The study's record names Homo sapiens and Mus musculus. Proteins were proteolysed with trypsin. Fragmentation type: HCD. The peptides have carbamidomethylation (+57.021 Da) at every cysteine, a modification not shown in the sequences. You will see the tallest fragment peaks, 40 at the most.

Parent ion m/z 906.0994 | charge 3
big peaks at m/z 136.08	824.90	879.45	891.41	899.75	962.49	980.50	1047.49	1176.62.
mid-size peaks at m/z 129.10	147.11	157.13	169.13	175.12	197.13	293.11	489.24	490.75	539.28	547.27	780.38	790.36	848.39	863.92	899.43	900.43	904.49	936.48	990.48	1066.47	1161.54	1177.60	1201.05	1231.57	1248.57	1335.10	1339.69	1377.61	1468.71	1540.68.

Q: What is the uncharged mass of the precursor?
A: 2715.276 Da, found by subtracting 1.00728 from the m/z and multiplying the difference by 3.

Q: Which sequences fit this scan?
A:
#1 AIALCHNVTPVYESNGVTDQAEAEK (prob. 99%)

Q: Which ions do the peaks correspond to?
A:
147.11,y1+
547.27,y5+
790.36,y7+
891.41,y8+
990.48,y9+
1047.49,y10+
1161.54,y11+
1248.57,y12+
1377.61,y13+
1540.68,y14+
780.38,b7+
879.45,b8+
980.50,b9+
490.75,b9++
539.28,b10++
1176.62,b11+
1339.69,b12+
863.92,b16++
129.10,y1-H2O+
962.49,b9-H2O+
157.13,a2+
900.43,p-NH3+++
169.13,internal PV-CO
197.13,internal PV
293.11,internal YE
489.24,internal PVYE
136.08,immonium Y